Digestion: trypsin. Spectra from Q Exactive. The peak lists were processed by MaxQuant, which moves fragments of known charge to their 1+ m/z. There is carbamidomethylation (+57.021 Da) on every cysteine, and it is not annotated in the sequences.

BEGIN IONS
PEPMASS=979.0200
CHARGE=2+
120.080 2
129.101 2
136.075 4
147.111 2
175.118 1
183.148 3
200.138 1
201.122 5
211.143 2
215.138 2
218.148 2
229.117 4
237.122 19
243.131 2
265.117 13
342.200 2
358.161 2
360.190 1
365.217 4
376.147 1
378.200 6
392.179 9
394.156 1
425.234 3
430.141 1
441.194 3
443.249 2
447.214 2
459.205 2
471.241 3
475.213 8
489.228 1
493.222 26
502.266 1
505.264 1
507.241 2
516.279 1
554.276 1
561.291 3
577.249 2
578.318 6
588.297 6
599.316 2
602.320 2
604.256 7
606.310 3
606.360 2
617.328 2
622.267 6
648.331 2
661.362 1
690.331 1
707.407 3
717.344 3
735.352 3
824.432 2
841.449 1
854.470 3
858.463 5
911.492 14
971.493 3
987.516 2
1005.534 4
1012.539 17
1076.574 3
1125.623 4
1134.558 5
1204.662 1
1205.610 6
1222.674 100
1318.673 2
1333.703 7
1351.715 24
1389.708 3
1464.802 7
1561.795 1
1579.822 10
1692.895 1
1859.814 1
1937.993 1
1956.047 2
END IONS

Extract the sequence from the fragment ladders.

For precursor m/z 979.0200 and charge 2+: neutral mass 1956.025 Da.

y fragments, read from the C-terminus, starting with one water and one proton (19.018):
y1 147.111: +128.093 = K
y2 218.148: +71.037 = A
y3 365.217: +147.069 = F
y5 606.360: +241.143 = a gap that fits L/I + Q (order open)
y6 707.407: +101.047 = T
y7 854.470: +147.063 = F
y8 911.492: +57.022 = G
y9 1012.539: +101.047 = T
y10 1125.623: +113.084 = L/I
y11 1222.674: +97.051 = P
y12 1351.715: +129.041 = E
y13 1464.802: +113.087 = L/I
y14 1579.822: +115.020 = D
y15 1692.895: +113.073 = L/I
Interval from the last y ion to the full peptide (MH+): 264.14 = residues left unassigned

b-ion ladder, read starting at the N-terminus, from a single proton (1.007):
b2 265.117: +264.110 = a gap that fits T + Y (order open)
b3 378.200: +113.083 = L/I
b4 493.222: +115.022 = D
b5 606.310: +113.088 = L/I
b6 735.352: +129.042 = E

Putting the steps together: [264.110 Da]LDLEPLTGFT[241.143 Da]FAK. This is not a full sequence. L is written for L/I.

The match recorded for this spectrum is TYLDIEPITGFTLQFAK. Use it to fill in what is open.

- TY: calculated 264.111, observed 264.110
- LQ: calculated 241.143, observed 241.143
Whole peptide: calculated 1956.024 Da, measured 1956.025.

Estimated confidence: 99%
Peaks accounted for:
ion	m/z
immonium F	120.080
y(1)-H2O	129.101
immonium Y	136.075
y(1)	147.111
internal-PI-CO	183.148
y(2)-H2O	200.138
y(2)-NH3	201.122
internal-PI	211.143
internal-IT	215.138
y(2)	218.148
internal-LD	229.117
a(2)	237.122
internal-IE	243.131
b(2)	265.117
internal-LDI	342.200
internal-DIE	358.161
b(3)-H2O	360.190
y(3)	365.217
b(3)	378.200
internal-YLD	392.179
internal-LDIE	471.241
b(4)-H2O	475.213
b(4)	493.222
internal-YLDI	505.264
internal-PITGF	516.279
a(5)	578.318
b(5)-H2O	588.297
b(5)	606.310
y(5)	606.360
internal-PITGFT	617.328
y(6)	707.407
b(6)-H2O	717.344
b(6)	735.352
y(7)	854.470
y(8)	911.492
y(9)	1012.539
y(10)	1125.623
y(11)-H2O	1204.662
y(11)	1222.674
y(12)-H2O	1333.703
y(12)	1351.715
y(13)	1464.802
y(14)	1579.822
y(15)	1692.895